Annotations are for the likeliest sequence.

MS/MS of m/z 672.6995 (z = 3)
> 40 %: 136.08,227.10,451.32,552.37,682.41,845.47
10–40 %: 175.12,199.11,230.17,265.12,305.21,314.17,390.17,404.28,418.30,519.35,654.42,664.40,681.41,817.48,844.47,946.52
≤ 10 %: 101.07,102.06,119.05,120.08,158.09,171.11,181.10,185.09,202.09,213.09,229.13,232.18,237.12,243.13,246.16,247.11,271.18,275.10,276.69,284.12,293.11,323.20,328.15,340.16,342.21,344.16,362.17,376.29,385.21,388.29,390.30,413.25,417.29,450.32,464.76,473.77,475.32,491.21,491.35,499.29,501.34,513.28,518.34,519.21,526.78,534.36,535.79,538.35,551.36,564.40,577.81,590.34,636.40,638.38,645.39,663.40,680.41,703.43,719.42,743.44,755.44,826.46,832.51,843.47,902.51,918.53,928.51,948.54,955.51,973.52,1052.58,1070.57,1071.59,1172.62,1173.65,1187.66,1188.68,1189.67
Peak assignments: y1 451.32 | y2 552.37 | y2++ 276.69 | y3 681.41 | y4 844.47 | y5 973.52 | y6 1070.57 | y6++ 535.79 | b1 418.30 | b2 519.35 | b3 682.41 | b4 845.47 | b5 946.52 | b7 1172.62 | y2-H2O 534.36 | y3-H2O 663.40 | y4-H2O 826.46 | y5-H2O 955.51 | y6-H2O++ 526.78 | b2-H2O 501.34 | b3-H2O 664.40 | b5-H2O 928.51 | a1 390.30 | a2 491.35 | a3 654.42 | a4 817.48 | a5 918.53 | TP-CO internal 171.11 | TP-H2O internal 181.10 | TP internal 199.11 | PE internal 227.10 | TY-CO internal 237.12 | TY-H2O internal 247.11 | TY internal 265.12 | EY-H2O internal 275.10 | EY internal 293.11 | TPE internal 328.15 | YTP-H2O internal 344.16 | YTP internal 362.17 | PEY internal 390.17 | YTPE internal 491.21 | PEYE internal 519.21 | immonium E 102.06 | immonium Y 136.08 | tag ion 305.21
What it could be:
- [TMTpro]-LTYYTPEYETK[TMTpro] (prob. 99%)
Error: +0.9 ppm
Explained intensity: 79%
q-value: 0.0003
Order not shown by the fragments: none

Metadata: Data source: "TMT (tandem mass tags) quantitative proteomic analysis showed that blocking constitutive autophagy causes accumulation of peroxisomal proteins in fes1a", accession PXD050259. Origin (species): Arabidopsis thaliana. Conditions of this sample: material: seedlings; medium: MS solid medium. Digestion protease: trypsin. These are HCD spectra acquired on Q Exactive HF.